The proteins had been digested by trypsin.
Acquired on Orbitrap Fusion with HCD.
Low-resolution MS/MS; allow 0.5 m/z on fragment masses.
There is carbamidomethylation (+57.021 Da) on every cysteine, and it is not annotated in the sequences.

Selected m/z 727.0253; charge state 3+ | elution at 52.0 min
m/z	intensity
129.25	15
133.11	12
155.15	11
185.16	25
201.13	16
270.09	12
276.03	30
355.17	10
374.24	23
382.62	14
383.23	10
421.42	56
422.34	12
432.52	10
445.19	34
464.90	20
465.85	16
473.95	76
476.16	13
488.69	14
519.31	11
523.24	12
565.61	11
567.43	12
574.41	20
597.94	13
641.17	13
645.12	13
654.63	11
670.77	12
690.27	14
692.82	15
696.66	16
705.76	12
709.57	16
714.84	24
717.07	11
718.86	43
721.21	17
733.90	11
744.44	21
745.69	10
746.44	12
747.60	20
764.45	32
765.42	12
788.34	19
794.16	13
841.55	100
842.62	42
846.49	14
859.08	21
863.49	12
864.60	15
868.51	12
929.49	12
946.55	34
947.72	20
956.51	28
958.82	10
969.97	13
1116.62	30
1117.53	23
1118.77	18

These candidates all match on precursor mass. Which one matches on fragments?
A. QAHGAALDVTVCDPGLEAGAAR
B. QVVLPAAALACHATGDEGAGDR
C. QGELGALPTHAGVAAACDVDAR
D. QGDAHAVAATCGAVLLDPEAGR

Result: A, QAHGAALDVTVCDPGLEAGAAR. Number of matched b and y ions: 14 for A, 4 for B, 0 for C and 2 for D.

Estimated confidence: near certain, 99%
Annotated peaks:
841.55  y9+
421.42  y9++
842.62  y9+ 13C
445.19  y5+
946.55  b10-H2O+
764.45  b8+
1116.62  y11+
956.51  y10+
374.24  y4+
1117.53  y11+ 13C
859.08  b17-H2O++
744.44  y8+
947.72  b10-H2O+ 13C
574.41  y6+
721.21  p-H2O+++
709.57  b14-H2O++
846.49  b9-NH3+
765.42  b8+ 13C
863.49  b9+
519.31  b6-NH3+
432.52  b9++